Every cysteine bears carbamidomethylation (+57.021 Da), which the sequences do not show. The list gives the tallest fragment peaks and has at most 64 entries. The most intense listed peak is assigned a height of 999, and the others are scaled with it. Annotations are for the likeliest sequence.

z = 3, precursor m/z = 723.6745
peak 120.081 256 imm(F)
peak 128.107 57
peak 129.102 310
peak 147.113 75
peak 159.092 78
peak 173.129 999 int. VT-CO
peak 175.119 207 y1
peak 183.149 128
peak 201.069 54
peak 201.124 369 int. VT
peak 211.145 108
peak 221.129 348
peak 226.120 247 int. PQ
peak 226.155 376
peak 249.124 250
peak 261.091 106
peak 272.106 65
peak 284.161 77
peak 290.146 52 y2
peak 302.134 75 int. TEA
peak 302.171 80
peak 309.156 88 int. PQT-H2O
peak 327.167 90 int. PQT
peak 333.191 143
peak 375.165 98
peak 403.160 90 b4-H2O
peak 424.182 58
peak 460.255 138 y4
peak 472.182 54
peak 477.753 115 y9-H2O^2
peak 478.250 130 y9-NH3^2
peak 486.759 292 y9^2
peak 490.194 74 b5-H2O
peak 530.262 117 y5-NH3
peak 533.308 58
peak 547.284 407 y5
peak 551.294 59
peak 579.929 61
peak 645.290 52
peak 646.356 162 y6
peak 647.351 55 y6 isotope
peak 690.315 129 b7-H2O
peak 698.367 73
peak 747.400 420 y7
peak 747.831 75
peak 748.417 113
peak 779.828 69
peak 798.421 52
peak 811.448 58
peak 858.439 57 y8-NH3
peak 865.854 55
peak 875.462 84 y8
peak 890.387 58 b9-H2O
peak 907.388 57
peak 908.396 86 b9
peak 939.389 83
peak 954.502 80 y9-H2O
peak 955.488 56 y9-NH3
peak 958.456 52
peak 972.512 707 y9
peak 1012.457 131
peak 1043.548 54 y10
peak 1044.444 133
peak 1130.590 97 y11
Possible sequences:
* ESGFSVTEAMSAPQTVSGIDR - 0.99
Modified residues: none; Monoisotopic mass: 2168.0056 Da; Bonds covered: 11 of 20; Protein match: Mycolipanoate synthase (msl3, A0A089QRB9); Location: 576-596; Precursor neutral mass: 2168.002 Da; Residues whose order the peaks leave open: E1-A9, G18-I19

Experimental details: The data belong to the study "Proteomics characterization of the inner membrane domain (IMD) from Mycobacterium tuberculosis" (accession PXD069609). Sample: Mycobacterium tuberculosis TBR27. Sample details: material: inner membrane domain fraction; medium: Middlebrook 7H9 with OADC. The protease used was trypsin. The peptides were measured on Q Exactive.